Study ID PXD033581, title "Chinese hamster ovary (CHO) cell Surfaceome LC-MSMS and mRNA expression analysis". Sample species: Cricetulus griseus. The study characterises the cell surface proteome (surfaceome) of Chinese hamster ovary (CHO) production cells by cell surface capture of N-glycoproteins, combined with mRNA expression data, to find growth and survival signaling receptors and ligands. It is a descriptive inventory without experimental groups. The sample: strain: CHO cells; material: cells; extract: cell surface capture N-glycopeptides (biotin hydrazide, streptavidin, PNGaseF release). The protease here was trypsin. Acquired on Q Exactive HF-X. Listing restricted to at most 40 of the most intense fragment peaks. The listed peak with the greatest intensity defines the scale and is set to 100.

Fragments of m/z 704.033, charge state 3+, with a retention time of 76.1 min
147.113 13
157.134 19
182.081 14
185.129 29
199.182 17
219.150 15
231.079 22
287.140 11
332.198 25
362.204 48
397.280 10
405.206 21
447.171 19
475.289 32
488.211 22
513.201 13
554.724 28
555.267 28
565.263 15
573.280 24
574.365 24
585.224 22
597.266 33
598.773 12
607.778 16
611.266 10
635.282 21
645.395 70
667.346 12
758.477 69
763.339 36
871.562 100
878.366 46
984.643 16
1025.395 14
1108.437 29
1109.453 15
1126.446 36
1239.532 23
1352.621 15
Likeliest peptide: N[Deamidated]RSEFQN[Deamidated]M[Oxidation]TILIAVISQK
Match confidence: 0.95
PTMs: deamidation on N1, deamidation on N7 and oxidation on M8 | Chemical formula: C91H152N24O31S | Cleavages seen: 12 of 17 | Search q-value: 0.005 | Species: Cricetulus griseus | Measured neutral mass: 2109.077 Da
Peak assignments: y1 at 147.113, y3 at 362.204, y4 at 475.289, y6 at 645.395, y7 at 758.477, y8 at 871.562, y9 at 984.643, b4 at 488.211, b5 at 635.282, b6 at 763.339, b7 at 878.366, b8 at 1025.395, b8++ at 513.201, b9 at 1126.446, b10 at 1239.532, b11 at 1352.621, b9-H2O at 1108.437, b9-H2O++ at 554.724, b10-H2O++ at 611.266, int IA-CO at 157.134, int IA at 185.129, int LIAV at 397.280